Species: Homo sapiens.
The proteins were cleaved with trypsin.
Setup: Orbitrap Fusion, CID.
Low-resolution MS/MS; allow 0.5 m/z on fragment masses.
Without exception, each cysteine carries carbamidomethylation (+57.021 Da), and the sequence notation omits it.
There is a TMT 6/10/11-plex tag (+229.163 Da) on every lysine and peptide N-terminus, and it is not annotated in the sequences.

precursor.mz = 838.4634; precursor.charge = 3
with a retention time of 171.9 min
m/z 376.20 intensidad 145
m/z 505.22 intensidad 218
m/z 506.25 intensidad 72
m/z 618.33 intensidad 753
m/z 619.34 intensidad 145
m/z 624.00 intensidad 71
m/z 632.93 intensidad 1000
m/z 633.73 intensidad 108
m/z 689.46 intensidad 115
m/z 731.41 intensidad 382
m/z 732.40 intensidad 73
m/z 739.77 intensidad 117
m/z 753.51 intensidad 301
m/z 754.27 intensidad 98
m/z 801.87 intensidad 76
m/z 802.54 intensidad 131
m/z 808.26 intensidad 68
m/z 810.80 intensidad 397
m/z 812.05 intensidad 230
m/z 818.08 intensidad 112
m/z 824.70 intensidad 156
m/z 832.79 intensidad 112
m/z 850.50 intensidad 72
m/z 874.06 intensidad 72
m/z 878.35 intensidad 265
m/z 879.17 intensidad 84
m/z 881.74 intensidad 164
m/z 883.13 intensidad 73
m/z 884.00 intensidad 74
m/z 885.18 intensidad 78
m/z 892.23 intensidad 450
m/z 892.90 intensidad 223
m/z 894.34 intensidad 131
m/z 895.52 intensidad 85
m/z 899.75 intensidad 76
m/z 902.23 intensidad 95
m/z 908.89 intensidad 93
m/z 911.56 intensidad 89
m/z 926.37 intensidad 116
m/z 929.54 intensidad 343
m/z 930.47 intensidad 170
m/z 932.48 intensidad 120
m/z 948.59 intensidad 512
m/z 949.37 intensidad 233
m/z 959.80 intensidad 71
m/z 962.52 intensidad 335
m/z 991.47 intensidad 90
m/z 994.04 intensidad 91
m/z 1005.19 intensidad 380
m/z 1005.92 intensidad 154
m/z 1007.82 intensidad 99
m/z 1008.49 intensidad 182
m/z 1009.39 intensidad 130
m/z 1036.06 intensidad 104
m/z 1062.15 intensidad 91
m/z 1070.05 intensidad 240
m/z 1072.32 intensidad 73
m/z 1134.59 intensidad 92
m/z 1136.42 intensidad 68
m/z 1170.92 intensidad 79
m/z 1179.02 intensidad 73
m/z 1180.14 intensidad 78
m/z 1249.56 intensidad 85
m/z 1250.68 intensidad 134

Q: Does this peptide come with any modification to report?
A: None to report.

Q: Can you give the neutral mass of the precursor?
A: With 1.00728 as the proton mass, (m/z − 1.00728) × 3 = 2512.368 Da.

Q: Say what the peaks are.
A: y1 +K 376.20 | y2 +E 505.22 | y3 +L 618.33 | y4 +I 731.41 | y5 +Y 894.34 | y6 +N 1008.49 | y8 +LQ 1249.56 | b9²⁺ 632.93 | b10²⁺ +L 689.46 | b11²⁺ +Q 753.51 | b12²⁺ +N 810.80 | b13²⁺ +Y 892.23 | b14²⁺ +I 948.59 | b15²⁺ +L 1005.19 | b16²⁺ +E 1070.05 | y6-NH3 991.47 | y2 M+1 506.25 | y3 M+1 619.34 | y5 M+1 895.52 | y6 M+1 1009.39

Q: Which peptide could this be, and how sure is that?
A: YRGPGIFEDLQNYILEK
Match confidence: very strong

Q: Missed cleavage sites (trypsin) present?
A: 1, C-terminal to R2.

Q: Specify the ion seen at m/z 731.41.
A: The annotation at m/z 731.41 is y4, which stands for the last 4 residues (ILEK), charge 1+.